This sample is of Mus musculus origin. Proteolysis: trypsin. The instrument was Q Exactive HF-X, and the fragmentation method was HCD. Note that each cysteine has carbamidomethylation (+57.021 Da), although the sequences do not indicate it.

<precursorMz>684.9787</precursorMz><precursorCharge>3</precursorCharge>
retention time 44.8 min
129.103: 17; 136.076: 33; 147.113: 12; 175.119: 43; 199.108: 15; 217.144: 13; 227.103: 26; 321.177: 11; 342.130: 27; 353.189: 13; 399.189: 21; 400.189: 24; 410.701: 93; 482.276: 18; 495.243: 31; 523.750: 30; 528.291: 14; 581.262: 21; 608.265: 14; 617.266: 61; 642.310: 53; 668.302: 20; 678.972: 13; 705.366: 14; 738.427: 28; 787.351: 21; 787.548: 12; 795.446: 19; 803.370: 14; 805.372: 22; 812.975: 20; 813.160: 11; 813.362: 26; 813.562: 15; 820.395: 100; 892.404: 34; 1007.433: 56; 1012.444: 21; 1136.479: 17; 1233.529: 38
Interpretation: RKYQEDPEDSYFSSSSK, high, 99%
Molecular formula: C88H129N23O34 | Explained intensity: 70% | Source protein: ADP-ribosylation factor GTPase-activating protein 3 (Arfgap3, Q9D8S3) | Protein positions: 339-355 | Observed mass: 2051.914 Da | Order taken from the database: R1-E5
Fragment assignments: 820.395 -> b(6), 410.701 -> b(6)++, 617.266 -> y(11)++, 1007.433 -> y(9), 642.310 -> y(6), 1233.529 -> y(11), 892.404 -> y(8), 136.076 -> imm Y, 495.243 -> y(5), 523.750 -> b(8)++, 342.130 -> int(EDP), 227.103 -> int(PE), 805.372 -> y(7), 581.262 -> b(9)++, 129.103 -> y(1)-H2O, 1136.479 -> y(10), 199.108 -> int(PE-CO), 705.366 -> b(5), 608.265 -> y(11)-H2O++, 803.370 -> b(6)-NH3, 678.972 -> parent-H2O+++, 353.189 -> b(5)++, 147.113 -> y(1), 321.177 -> y(3)